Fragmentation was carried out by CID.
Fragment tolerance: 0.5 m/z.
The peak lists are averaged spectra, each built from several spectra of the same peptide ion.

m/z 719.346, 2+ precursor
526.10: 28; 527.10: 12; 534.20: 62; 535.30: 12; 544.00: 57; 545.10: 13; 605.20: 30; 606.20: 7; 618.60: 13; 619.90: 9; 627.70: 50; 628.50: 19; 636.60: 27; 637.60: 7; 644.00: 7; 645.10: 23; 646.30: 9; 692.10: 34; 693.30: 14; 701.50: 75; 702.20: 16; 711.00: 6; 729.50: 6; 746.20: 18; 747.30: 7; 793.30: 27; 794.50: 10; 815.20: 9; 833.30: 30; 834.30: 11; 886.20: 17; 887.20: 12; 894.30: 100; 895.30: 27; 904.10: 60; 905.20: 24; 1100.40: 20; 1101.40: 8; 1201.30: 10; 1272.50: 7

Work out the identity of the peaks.
y5: 534.20
y6 +A: 605.20
y7 +S: 692.10
y8 +T: 793.30
y9 +T: 894.30
b5: 544.00
b6 +T: 645.10
b7 +T: 746.20
b8 +S: 833.30
b11 +APV: 1100.40
b12 +T: 1201.30
b13 +A: 1272.50
b5-H2O: 526.10
b8-H2O: 815.20
b9-H2O: 886.20
precursor-NH3++: 711.00
y5 isotope: 535.30
b5 isotope: 545.10
y6 isotope: 606.20
b7 isotope: 747.30
b8 isotope: 834.30
y9 isotope: 895.30
b11 isotope: 1101.40

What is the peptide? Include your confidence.
1. NNDTVTTSAPVTAF [confident, 99%]

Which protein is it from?
Flagellin (fliC, P04949), residues 177 to 190.

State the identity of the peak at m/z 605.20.
The annotation at m/z 605.20 is y6, which stands for the last 6 residues (APVTAF), charge 1+.

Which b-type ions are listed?
b5, b6, b7, b8, b11, b12 and b13.

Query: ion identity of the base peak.
The signal at m/z 894.30 corresponds to y9, namely the last 9 residues (TTSAPVTAF), charge 1+.